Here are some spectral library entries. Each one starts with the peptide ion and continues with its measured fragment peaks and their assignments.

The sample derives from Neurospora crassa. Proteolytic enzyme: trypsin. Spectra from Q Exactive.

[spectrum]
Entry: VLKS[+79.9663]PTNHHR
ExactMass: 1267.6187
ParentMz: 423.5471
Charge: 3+
m/z (Th),abundance,ion
101.072,5,
102.056,5,
103.055,5,
110.072,99,imm(H)
112.088,12,imm(R-NH3)
115.088,10,
116.071,5,
120.081,100,
123.081,8,
129.103,88,
130.087,14,
136.062,8,
136.076,13,
139.088,4,
146.097,4,
147.113,16,
152.057,3,
157.109,5,y(1)-H2O
158.093,7,y(1)-NH3
166.062,3,
169.135,6,
173.130,5,
175.120,50,y(1)
181.109,6,
183.150,7,
184.075,10,
185.165,15,a(2)
189.112,3,
197.130,3,
198.123,13,
200.140,4,
201.125,7,
203.119,8,
209.105,12,
211.145,4,
218.149,6,
226.119,7,
242.187,5,
244.167,5,
246.156,6,
251.123,4,
251.152,6,
252.145,4,
269.012,5,
278.155,5,
294.661,5,
295.155,5,y(2)-NH3
302.696,10,
304.178,5,
312.178,11,y(2)
327.662,5,
339.204,5,
352.208,9,
381.194,5,y(6)^2
388.083,9,
388.243,6,
411.249,3,
415.704,9,y(7)-H3PO4^2
479.755,5,y(8)-H3PO4^2
547.297,5,
563.284,5,y(4)
567.294,6,
761.384,16,y(6)
830.406,5,y(7)-H3PO4
Confidence in the match: confident